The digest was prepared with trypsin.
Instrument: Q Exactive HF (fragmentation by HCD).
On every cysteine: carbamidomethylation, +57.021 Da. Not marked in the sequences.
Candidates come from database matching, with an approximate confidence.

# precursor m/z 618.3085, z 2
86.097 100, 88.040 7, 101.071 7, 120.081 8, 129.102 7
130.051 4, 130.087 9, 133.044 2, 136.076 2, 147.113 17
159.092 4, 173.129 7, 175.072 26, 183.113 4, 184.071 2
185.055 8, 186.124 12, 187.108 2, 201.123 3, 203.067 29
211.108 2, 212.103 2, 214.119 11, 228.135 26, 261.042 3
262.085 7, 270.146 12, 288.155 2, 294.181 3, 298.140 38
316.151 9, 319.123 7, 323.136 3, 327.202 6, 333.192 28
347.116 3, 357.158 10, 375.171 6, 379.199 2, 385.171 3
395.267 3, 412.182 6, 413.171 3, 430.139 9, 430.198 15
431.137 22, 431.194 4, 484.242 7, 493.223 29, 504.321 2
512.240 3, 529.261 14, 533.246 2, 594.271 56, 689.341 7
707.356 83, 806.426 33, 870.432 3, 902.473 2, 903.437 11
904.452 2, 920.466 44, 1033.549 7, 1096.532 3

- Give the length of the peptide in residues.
  10 residues.

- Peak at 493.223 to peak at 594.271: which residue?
  The difference is 101.048, which corresponds to threonine (T), residue mass 101.048.

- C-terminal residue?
  Lysine, written K.

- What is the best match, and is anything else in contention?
  DSLNVLTCWK
Probability correct: 0.99

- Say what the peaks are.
  imm(L/I) 86.097, a1 88.040, y1-H2O 129.102, y1-NH3 130.087, imm(C(cam)) 133.044, y1 147.113, imm(W) 159.092, int SL-CO 173.129, a2 175.072, int SL-H2O 183.113, b2-H2O 185.055, int NV-CO 186.124, int SL 201.123, b2 203.067, int NV 214.119, int LN 228.135, int TC 262.085, a3 288.155, b3-H2O 298.140, b3 316.151, int CW-CO 319.123, int LNV 327.202, y2 333.192, int CW 347.116, int LTC-H2O 357.158, int LTC 375.171, b4-H2O 412.182, b4-NH3 413.171, b4 430.198, y3 493.223, b5-NH3 512.240, b5 529.261, y4 594.271, y5-H2O 689.341, y5 707.356, y6 806.426, y7 920.466, y8 1033.549